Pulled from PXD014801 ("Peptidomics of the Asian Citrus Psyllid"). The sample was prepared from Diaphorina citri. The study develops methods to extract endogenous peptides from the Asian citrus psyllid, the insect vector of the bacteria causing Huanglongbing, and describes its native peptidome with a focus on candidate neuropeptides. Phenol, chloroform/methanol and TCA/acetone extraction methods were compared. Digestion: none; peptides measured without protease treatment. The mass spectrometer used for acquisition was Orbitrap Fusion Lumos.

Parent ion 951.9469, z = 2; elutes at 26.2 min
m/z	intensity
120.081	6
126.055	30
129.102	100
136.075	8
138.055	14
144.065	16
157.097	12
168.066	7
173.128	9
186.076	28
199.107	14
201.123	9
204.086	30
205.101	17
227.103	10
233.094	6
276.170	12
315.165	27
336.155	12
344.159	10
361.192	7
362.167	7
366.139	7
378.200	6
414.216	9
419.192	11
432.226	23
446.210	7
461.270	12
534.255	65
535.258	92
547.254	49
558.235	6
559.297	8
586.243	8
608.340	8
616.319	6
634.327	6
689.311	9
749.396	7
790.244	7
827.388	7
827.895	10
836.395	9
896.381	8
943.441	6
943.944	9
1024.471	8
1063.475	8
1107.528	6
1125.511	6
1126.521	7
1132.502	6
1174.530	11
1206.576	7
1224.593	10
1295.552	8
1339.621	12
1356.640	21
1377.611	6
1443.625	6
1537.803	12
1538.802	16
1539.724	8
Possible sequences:
1. TMKADPSGSQEYFKTVN, very high
Modifications: none | Chemical formula: C82H127N21O29S | Calculated monoisotopic mass: 1901.8829 Da | Precursor error: -1.9 ppm | Cleavages seen: 8 of 16 | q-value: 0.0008 | Protein: thioredoxin-dependent peroxiredoxin (LOC103507521, A0A1S4E9G9) | Position in protein: 179-195 | Protein's organism: Diaphorina citri | Order taken from the database: T1-M2, P6-E11, K14-T15, V16-N17
Identified fragments: 120.081 -> imm(F), 136.075 -> imm(Y), 205.101 -> a(2), 233.094 -> b(2), 315.165 -> y(3)-H2O, 344.159 -> b(3)-NH3, 361.192 -> b(3), 414.216 -> b(4)-H2O, 432.226 -> b(4), 461.270 -> y(4), 547.254 -> b(5), 558.235 -> b(11)-NH3++, 586.243 -> int(PSGSQE), 608.340 -> y(5), 827.388 -> b(15)-H2O++, 827.895 -> b(15)-H2O++ iso1, 836.395 -> b(15)++, 943.441 -> precursor-NH3++, 943.944 -> precursor-NH3++ iso1, 1132.502 -> b(11), 1295.552 -> b(12), 1339.621 -> y(12)-NH3, 1356.640 -> y(12)